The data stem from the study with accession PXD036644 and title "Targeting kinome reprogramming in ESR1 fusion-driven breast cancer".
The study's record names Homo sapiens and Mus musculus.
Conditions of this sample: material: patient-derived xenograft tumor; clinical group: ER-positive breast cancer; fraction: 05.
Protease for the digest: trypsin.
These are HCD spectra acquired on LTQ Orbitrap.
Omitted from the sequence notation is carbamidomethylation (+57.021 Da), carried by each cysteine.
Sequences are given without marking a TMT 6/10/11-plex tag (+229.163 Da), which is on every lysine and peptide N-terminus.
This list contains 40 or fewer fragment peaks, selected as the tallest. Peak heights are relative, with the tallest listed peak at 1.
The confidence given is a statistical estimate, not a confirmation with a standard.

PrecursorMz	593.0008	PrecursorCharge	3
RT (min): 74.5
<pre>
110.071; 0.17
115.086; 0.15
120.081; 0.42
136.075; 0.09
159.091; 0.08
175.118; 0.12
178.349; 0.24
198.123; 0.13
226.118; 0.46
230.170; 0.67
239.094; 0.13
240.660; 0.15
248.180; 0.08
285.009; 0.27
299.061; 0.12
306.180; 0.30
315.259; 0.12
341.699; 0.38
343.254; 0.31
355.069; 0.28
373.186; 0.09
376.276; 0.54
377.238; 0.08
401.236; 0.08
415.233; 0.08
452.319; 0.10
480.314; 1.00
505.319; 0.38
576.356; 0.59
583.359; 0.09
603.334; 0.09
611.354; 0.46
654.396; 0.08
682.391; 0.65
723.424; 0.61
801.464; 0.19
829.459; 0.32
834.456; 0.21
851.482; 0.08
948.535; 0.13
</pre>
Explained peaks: 480.314 b2; 230.170 tag ion; 682.391 b4; 723.424 y4; 576.356 y3; 376.276 y1; 611.354 b3; 226.118 internal PQ; 120.081 imm. F; 505.319 y2; 341.699 b4^2; 829.459 b5; 343.254 b1; 306.180 b3^2; 834.456 y5-NH3; 801.464 a5; 110.071 imm. H; 240.660 b2^2; 198.123 internal PQ-CO; 948.535 y6; 315.259 a1; 452.319 a2; 373.186 internal FPQ; 583.359 a3; 851.482 y5; 654.396 a4; 415.233 b5^2
Putative IDs:
1) LHMAFPQFAEK - 0.99
Modifications: only the fixed ones
Calculated mass: 1775.9798 Da
Cleavages seen: 10 of 10
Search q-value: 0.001
Order not fixed by the main ion series: none